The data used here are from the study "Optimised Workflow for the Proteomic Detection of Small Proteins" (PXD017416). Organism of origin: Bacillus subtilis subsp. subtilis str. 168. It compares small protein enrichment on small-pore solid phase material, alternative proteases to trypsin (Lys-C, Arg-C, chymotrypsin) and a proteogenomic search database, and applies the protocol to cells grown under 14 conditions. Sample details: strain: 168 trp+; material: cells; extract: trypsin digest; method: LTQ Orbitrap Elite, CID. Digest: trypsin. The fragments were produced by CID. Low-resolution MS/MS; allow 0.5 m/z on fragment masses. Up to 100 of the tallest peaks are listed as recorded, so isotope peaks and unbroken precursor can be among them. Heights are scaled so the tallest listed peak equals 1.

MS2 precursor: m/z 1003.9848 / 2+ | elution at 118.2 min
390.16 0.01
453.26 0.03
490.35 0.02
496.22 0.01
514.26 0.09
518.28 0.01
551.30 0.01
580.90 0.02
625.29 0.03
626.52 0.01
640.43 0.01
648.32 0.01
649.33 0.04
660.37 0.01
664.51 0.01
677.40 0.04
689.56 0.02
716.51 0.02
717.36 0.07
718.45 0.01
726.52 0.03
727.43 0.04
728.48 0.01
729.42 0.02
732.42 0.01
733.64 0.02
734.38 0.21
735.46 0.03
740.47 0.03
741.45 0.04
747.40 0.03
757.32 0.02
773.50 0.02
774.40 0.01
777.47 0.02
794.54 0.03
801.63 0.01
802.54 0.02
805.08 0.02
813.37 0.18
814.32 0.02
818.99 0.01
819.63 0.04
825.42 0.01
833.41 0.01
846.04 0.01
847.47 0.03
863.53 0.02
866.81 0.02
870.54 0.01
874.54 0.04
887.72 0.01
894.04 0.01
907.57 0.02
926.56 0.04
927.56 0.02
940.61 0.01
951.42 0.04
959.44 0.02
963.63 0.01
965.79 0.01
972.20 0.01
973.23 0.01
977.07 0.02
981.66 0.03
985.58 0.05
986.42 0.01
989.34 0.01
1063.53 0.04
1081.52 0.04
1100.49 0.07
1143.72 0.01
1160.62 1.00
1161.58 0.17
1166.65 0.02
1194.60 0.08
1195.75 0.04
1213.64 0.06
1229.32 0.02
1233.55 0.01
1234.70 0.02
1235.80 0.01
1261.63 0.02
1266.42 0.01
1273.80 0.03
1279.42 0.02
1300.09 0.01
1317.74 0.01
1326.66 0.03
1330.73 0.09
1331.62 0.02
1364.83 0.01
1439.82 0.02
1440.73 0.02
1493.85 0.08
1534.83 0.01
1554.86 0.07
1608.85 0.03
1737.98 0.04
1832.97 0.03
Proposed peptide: [Carbamidomethyl]-IVEDYGIPHISTGDMFR
ID confidence: likely
Fragment annotation: 1160.62 [y10], 734.38 [b6], 813.37 [y7], 1161.58 [y10 iso1], 514.26 [b4], 1330.73 [y12], 1493.85 [y13], 1194.60 [b10], 717.36 [b6-NH3], 1554.86 [b14], 1081.52 [b9], 677.40 [b5], 649.33 [a5], 1737.98 [y15], 819.63 [a7], 1195.75 [b10 iso1], 747.40 [y13²⁺], 847.47 [b7], 1832.97 [b16], 453.26 [y3], 735.46 [b6 iso1], 1273.80 [y11], 726.52 [y6], 1608.85 [y14], 625.29 [y5], 814.32 [y7 iso1], 580.90 [y10²⁺], 805.08 [y14²⁺], 1166.65 [a10], 1439.82 [b13], 1331.62 [y12 iso1], 1440.73 [b13 iso1], 718.45 [b6-NH3 iso1]